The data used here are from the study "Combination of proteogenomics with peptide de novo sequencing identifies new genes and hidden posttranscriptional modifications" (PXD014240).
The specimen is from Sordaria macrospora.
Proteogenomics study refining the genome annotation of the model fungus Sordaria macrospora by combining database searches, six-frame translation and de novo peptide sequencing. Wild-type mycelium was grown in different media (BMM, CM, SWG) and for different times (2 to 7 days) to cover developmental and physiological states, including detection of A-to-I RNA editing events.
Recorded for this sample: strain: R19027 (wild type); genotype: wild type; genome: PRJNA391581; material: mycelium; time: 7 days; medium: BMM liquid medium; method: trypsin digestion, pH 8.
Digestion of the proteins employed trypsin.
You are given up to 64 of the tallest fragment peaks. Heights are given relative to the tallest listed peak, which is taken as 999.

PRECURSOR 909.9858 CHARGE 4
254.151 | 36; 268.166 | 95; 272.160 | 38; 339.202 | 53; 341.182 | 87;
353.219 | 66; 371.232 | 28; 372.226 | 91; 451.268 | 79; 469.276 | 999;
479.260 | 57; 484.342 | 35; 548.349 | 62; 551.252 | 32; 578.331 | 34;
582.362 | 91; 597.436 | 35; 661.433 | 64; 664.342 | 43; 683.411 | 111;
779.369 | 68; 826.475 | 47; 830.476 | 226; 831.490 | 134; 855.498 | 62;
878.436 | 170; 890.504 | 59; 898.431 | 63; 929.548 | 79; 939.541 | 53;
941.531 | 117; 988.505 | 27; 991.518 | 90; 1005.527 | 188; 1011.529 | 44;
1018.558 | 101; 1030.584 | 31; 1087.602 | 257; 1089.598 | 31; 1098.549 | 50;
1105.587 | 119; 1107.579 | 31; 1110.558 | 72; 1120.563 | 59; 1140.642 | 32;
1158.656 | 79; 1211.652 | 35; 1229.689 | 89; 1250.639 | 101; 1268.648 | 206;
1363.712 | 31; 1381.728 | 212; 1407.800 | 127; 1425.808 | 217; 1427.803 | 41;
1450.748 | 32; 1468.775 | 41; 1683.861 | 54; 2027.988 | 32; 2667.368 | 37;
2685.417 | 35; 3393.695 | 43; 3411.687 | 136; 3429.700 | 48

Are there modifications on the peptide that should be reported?
No, there is none to report.

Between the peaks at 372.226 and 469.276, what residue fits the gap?
The gap amounts to 97.050; the matching residue is proline (P) at residue mass 97.053.

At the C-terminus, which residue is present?
K (lysine).

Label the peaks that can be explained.
y4 372.226, y5 469.276, y6 582.362, y7 683.411, y8 830.476, y9 929.548, y10 1030.584, y11 1087.602, y12 1158.656, y13 1229.689, y15 1425.808, b3 272.160, b4 371.232, b8 855.498, b9 1018.558, b10 1105.587, b11 1268.648, b12 1381.728, b13 1468.775, b15 1683.861, b19 2027.988, y12-H2O 1140.642, y15-H2O 1407.800, b3-H2O 254.151, b4-H2O 353.219, b11-H2O 1250.639, b12-H2O 1363.712, b13-H2O 1450.748, internal APV 268.166, internal APVA 339.202

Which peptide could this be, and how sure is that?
{"AVTVLDKQYSYLSQSSDAALAPVAAGTVFTLPPAGK": 0.99}